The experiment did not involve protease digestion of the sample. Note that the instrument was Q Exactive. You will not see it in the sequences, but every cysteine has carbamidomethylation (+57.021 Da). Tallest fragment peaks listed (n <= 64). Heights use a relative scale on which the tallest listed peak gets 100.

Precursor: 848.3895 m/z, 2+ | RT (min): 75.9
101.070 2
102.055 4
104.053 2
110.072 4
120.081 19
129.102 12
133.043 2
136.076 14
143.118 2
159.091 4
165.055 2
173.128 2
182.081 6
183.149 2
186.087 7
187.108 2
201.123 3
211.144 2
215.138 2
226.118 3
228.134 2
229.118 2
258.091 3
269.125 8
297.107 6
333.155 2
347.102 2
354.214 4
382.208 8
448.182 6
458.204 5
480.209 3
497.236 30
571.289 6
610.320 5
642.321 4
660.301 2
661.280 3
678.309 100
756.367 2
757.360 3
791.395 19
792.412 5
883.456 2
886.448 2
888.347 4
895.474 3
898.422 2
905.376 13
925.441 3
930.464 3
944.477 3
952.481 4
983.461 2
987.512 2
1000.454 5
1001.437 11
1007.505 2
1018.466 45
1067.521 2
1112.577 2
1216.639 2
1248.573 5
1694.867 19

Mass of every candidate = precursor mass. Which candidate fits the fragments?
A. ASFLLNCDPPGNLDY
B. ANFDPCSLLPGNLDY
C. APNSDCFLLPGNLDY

B
b and y ions with a match: 4 for A, 9 for B and 6 for C.

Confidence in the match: 99%
Fragment annotation:
ion	m/z
y6	678.309
b9	1018.466
int PGNLD	497.236
y7	791.395
imm F	120.081
imm Y	136.076
b8	905.376
b9-17	1001.437
int PGN	269.125
int LPGN	382.208
b2	186.087
int PCSLL	571.289
y1	182.081
b4	448.182
y2	297.107
int PCSL	458.204
b9-18	1000.454
b8-17	888.347
int PC	258.091
int SL	201.123
y6-17	661.280
int SL-28	173.128
int LP-28	183.149
b3	333.155
int LD	229.118
int LP	211.144
y6-18	660.301
int NL	228.134
imm C(cam)	133.043